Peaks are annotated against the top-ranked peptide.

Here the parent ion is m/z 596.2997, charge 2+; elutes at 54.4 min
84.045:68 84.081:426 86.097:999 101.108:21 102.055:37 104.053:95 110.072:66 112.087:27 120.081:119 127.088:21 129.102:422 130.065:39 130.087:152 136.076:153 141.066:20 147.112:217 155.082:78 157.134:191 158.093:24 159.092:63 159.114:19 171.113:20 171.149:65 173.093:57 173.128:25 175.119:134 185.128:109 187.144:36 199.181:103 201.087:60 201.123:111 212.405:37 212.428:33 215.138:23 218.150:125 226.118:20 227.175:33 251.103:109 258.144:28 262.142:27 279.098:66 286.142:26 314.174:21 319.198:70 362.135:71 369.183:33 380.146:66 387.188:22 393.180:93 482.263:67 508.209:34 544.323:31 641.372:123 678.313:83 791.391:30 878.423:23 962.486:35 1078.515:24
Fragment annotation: 84.045: Imm-E-H2O, 84.081: Imm-K-NH3, 86.097: Imm-L/I, 101.108: Imm-K, 102.055: Imm-E, 104.053: Imm-M, 129.102: y1-H2O, 130.087: y1-NH3, 147.112: y1, 157.134: a2, 185.128: b2, 258.144: int SLG, 262.142: y2, 286.142: int GLD, 314.174: b3, 387.188: int ESLG, 393.180: y3, 508.209: y4, 678.313: y6, 791.391: y7, 878.423: y8, 1078.515: y10
Peptide matches:
1) IAESLGLDMN[Deamidated]K, probability 99%
Modified residues: deamidation on N10
Theoretical neutral mass: 1190.5853 Da
Error: -0.4 ppm
Explained intensity: 59%
Bond coverage: 9 of 10
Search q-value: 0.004
Neutral mass: 1190.585 Da
Order not shown by the fragments: G6-L7

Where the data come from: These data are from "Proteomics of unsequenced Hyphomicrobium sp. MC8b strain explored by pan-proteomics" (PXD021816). The sample was taken from Hyphomicrobium sp. MC8b. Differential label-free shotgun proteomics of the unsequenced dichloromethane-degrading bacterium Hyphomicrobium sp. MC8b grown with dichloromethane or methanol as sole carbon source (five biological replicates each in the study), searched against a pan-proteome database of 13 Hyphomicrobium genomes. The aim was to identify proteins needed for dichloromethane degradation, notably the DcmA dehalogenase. Sample conditions: strain: MC8b; material: cells; medium: mineral minimal medium; time: exponential phase; genome: PRJEB40967. The protease here was trypsin. Analysis was carried out on Q Exactive HF.